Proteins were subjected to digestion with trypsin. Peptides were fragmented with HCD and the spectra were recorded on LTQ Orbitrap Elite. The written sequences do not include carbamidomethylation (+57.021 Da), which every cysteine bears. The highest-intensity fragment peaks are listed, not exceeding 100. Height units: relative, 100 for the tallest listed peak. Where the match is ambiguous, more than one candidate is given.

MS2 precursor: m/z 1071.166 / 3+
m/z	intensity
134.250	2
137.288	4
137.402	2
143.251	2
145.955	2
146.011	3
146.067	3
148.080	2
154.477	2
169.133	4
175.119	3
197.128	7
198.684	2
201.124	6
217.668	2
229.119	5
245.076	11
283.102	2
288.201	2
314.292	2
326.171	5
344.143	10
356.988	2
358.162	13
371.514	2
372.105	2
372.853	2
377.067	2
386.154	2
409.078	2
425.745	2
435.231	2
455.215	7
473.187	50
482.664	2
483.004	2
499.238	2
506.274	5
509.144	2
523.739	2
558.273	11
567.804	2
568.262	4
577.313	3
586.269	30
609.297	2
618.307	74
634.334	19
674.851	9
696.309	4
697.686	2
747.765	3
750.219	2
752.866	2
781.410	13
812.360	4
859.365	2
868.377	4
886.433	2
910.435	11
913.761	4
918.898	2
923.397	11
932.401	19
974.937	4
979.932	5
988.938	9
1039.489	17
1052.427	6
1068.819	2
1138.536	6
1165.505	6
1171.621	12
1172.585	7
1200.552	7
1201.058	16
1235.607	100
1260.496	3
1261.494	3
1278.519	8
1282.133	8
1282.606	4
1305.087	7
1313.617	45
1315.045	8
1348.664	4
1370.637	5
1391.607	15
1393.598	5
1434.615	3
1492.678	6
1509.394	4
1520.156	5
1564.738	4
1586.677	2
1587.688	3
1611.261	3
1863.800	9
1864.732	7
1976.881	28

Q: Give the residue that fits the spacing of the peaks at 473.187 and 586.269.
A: The observed gap, 113.082, agrees with the residue mass of leucine or isoleucine (L/I), 113.084.

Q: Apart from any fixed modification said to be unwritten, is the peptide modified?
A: Yes. The peptide carries the following: oxidation on M26.

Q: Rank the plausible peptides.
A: DIDELPEPSNMKDYSEIPVEEFGAAM(+15.99)LR (secure)

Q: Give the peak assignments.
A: y11 at 1235.607, y11++ at 618.307, b4 at 473.187, y23++ at 1313.617, b5 at 586.269, b17 at 1976.881, y6 at 634.334, b16++ at 932.401, y9 at 1039.489, y21++ M+1 at 1201.058, y7 at 781.410, internal-IDE at 358.162, a5 at 558.273, b16-H2O++ at 923.397, y8 at 910.435, internal-DE at 245.076, b3 at 344.143, y12++ at 674.851, b17++ at 988.938, b16 at 1863.800, internal-PV at 197.128, y23-NH3++ at 1305.087, internal-DELP at 455.215, y21++ at 1200.552, a2 at 201.124, y10 at 1138.536, y4 at 506.274, b17-H2O++ at 979.932, internal-PVE at 326.171, b2 at 229.119, b7 at 812.360, internal-PV-CO at 169.133, b5-H2O at 568.262, y14 at 1564.738, y1 at 175.119, y5 at 577.313, b15-NH3++ at 859.365, y2 at 288.201, y3 at 435.231, y11-H2O++ at 609.297

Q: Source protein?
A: Pre-mRNA-splicing factor cwf28 (cwf28, O43031), residues 175 to 202.

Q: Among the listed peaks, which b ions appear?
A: b2, b3, b4, b5, b7, b16 and b17.

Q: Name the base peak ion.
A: The m/z 1235.607 peak is y11, meaning the last 11 residues (PVEEFGAAMLR), charge 1+.

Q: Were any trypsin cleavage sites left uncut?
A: 1, located after K12.